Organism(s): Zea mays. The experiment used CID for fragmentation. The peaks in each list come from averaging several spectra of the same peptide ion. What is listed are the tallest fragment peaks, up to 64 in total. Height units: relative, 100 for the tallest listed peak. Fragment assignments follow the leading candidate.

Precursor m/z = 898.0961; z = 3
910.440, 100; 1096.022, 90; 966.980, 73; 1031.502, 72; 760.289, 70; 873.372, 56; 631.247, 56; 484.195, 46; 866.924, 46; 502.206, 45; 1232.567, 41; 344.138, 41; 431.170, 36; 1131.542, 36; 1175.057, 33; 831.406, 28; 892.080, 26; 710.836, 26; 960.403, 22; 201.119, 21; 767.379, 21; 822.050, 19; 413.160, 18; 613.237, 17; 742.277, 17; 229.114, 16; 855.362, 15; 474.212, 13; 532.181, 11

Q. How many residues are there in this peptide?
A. Residue count: 23.

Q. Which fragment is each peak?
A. 710.84: y11++, 767.38: y12++, 831.41: y13++, 866.92: y14++, 910.44: y15++, 966.98: y16++, 1031.50: y17++, 1096.02: y18++, 1131.54: y19++, 1175.06: y20++, 1232.57: y21++, 822.05: y21+++, 229.11: b2+, 344.14: b3+, 431.17: b4+, 502.21: b5+, 631.25: b6+, 760.29: b7+, 873.37: b8+, 960.40: b9+, 413.16: b4-H2O+, 484.20: b5-H2O+, 613.24: b6-H2O+, 742.28: b7-H2O+, 855.36: b8-H2O+, 201.12: a2+, 474.21: a5+, 892.08: prec-H2O+++

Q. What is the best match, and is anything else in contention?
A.
1. DLDSAEELSAQLGELFEEHQLYR: confident